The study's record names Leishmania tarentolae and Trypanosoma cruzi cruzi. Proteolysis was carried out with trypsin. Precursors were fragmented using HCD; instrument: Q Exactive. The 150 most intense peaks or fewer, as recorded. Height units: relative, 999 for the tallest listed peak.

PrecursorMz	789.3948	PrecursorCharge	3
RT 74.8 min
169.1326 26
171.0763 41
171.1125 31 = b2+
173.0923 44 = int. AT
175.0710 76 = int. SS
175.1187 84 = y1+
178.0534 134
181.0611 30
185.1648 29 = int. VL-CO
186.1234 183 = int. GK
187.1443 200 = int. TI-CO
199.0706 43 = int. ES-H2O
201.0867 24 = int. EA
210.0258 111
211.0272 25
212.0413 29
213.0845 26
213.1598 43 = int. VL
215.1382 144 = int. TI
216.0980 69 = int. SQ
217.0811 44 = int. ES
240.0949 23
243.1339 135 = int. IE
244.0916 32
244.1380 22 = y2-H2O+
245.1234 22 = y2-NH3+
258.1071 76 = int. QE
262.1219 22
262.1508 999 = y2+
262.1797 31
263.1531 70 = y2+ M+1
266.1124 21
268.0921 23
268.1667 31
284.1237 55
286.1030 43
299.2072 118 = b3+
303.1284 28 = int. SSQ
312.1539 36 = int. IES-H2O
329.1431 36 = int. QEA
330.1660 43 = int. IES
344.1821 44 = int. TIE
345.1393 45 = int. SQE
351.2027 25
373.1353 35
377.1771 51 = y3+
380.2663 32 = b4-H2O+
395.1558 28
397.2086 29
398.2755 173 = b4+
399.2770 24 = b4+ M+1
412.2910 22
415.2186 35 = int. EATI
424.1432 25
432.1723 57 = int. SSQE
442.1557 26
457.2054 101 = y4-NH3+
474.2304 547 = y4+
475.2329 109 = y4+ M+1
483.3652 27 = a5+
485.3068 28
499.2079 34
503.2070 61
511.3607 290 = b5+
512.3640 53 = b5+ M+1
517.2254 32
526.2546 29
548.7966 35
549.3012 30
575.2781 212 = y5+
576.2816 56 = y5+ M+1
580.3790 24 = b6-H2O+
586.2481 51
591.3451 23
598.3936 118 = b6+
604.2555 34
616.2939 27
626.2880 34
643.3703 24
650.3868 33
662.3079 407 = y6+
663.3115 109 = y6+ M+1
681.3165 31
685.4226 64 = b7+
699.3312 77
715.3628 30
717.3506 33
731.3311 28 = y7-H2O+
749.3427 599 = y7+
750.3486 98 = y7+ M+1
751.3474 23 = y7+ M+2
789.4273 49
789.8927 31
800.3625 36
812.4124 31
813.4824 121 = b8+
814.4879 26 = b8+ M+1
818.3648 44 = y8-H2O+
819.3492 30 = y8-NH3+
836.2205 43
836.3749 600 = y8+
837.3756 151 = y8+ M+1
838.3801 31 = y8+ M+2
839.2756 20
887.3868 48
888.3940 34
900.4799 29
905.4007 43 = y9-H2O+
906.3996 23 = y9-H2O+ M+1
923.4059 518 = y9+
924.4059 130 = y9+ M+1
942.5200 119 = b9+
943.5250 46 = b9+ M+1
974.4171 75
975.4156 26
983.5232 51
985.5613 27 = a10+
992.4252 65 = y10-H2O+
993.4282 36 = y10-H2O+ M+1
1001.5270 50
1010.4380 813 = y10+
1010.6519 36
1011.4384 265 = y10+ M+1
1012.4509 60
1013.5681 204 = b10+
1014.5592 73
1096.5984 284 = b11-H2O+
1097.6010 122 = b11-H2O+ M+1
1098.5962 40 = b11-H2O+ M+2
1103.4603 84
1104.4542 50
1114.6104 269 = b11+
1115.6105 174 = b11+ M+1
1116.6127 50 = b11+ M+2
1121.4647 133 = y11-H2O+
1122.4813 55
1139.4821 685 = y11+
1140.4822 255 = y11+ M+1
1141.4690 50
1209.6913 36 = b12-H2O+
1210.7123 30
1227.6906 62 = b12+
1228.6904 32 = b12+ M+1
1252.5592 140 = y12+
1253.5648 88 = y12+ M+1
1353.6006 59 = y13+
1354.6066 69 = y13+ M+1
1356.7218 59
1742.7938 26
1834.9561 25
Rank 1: LGKVLSSQEATIESSSSSTPDSR
Confidence: firm, 99%
Modifications: none
Elemental formula: C96H164N28O41
Calculated monoisotopic mass: 2365.1609 Da
Error: +0.7 ppm
Intensity explained: 82%
Protein match: Dnaj-like protein (LtaPh_3011400, A0A640KMY6)
Organism: Leishmania tarentolae
Measured neutral mass: 2365.163 Da